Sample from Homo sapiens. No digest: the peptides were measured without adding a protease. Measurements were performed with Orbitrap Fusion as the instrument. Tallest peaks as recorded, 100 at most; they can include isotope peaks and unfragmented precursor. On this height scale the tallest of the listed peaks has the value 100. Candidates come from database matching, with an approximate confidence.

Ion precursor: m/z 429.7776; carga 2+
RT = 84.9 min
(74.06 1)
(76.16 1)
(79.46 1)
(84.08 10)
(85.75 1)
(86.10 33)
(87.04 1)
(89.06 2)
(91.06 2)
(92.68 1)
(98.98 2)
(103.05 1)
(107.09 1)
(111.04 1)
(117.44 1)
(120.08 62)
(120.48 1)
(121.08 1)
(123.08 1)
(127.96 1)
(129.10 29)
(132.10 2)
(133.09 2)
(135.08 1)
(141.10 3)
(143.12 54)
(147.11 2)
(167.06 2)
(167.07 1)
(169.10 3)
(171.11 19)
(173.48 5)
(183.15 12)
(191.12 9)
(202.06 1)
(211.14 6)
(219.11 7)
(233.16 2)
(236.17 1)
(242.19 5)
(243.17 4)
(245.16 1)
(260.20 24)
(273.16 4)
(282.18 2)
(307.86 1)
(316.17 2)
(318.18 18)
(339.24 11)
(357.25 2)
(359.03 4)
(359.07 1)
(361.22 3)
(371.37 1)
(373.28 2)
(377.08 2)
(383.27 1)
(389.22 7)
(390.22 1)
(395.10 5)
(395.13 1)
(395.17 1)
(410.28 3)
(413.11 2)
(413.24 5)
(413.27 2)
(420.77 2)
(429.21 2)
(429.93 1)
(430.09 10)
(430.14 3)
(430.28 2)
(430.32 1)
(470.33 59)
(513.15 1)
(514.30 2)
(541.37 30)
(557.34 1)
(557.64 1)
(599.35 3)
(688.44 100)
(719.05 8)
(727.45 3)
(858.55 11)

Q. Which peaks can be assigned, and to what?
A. 688.44 -> y6; 120.08 -> F immonium; 470.33 -> y4; 143.12 -> a2; 86.10 -> L/I immonium; 541.37 -> y5; 260.20 -> y2; 171.11 -> b2; 318.18 -> b3; 183.15 -> internal PL-CO; 858.55 -> precursor; 339.24 -> internal PLK; 84.08 -> K-NH3 immonium; 191.12 -> internal FA-CO; 389.22 -> b4; 219.11 -> internal FA; 211.14 -> internal PL; 242.19 -> y2-H2O; 243.17 -> y2-NH3; 169.10 -> internal AP; 727.45 -> b7; 361.22 -> a4; 410.28 -> internal APLK; 599.35 -> b6; 141.10 -> internal AP-CO; 132.10 -> y1; 316.17 -> internal FAP; 373.28 -> y3; 282.18 -> internal APL; 420.77 -> precursor-H2O^2; 390.22 -> b4 M+1; 121.08 -> F immonium M+1

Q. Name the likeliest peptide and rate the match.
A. GLFAPLKL (prob. 99%)